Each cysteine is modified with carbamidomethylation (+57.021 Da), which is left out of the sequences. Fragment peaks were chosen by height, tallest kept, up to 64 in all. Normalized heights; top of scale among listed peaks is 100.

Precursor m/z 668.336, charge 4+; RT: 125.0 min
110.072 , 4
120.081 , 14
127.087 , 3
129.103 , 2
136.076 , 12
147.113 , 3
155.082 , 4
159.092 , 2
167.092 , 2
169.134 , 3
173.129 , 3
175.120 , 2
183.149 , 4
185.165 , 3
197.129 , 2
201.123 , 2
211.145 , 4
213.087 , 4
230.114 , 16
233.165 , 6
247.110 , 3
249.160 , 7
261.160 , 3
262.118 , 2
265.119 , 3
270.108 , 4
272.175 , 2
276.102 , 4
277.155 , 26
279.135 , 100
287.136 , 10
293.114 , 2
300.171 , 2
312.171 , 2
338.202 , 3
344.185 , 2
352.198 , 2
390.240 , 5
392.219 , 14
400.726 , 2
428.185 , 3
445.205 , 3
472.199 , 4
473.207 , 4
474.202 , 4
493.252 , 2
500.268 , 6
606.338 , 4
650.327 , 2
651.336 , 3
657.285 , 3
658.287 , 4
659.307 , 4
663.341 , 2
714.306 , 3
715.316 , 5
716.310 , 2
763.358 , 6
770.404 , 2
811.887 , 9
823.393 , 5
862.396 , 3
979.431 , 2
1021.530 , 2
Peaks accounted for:
| m/z | ion |
|---|---|
| 175.120 | y1 +R |
| 272.175 | y2 +P |
| 500.268 | y4 +PM |
| 763.358 | y13(2+) |
| 811.887 | y14(2+) +P |
| 493.252 | b4 |
| 606.338 | b5 +L |
| 352.198 | b6(2+) +P |
| 400.726 | b7(2+) +P |
| 110.072 | imm(H) |
| 120.081 | imm(F) |
| 136.076 | imm(Y) |
Best hit: LQHNLPPFTPPPHTEDSVYPMPR (highly likely, 95%)
Molecular formula: C122H180N32O34S
Calculated monoisotopic mass: 2669.3060 Da
Explained intensity: 17%
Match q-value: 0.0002
Measured neutral mass: 2669.315 Da
Termini: one end was not made by the enzyme
Order not shown by the fragments: L1-N4, F8-T9, P11-Y19, P20-M21

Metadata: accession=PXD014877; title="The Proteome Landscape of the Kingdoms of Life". Experimental condition: organism: Gallus gallus; fraction: high-pH fraction 7. Digested with trypsin. Precursors were fragmented using HCD; instrument: Q Exactive.